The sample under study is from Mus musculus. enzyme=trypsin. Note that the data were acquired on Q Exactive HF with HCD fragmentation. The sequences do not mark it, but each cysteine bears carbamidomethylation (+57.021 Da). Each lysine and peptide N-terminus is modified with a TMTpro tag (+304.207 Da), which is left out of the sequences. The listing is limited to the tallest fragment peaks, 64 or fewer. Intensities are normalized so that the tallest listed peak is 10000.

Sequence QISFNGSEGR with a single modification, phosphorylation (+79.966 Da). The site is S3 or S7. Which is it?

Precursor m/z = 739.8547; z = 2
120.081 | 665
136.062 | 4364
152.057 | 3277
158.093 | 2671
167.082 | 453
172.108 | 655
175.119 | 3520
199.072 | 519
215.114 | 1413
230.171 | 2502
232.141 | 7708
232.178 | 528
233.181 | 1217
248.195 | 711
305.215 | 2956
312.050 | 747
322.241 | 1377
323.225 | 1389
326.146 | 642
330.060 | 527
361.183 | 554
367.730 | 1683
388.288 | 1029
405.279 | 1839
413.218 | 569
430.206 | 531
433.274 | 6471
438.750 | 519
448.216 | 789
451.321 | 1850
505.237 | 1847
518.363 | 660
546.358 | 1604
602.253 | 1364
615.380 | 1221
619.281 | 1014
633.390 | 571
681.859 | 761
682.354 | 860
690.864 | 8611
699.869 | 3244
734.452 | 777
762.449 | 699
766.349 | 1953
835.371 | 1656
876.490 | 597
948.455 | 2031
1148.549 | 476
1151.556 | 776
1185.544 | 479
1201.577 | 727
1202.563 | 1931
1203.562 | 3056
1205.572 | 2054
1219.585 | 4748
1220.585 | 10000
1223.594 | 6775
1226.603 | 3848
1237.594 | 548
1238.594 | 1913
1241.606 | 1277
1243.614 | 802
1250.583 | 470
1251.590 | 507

ion(s): y_5 at 505.237, y_6 at 619.281 and y_7 at 766.349 | fits: S3 | does not fit: S7. Position of the modification: S3. Written out: QIS[Phospho]FNGSEGR.

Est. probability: 99%
Ion assignments: 120.081 -> Imm-F, 158.093 -> y_1-17, 175.119 -> y_1, 215.114 -> y_2-17, 232.141 -> y_2, 305.215 -> cleaved tag, 361.183 -> y_3, 405.279 -> a_1, 430.206 -> y_4-18, 433.274 -> b_1, 448.216 -> y_4, 505.237 -> y_5, 518.363 -> a_2, 546.358 -> b_2, 602.253 -> y_6-17, 615.380 -> b_3-98, 619.281 -> y_6, 690.864 -> prec-98(2+), 762.449 -> b_4-98, 766.349 -> y_7, 835.371 -> y_8-98, 876.490 -> b_5-98, 948.455 -> y_9-98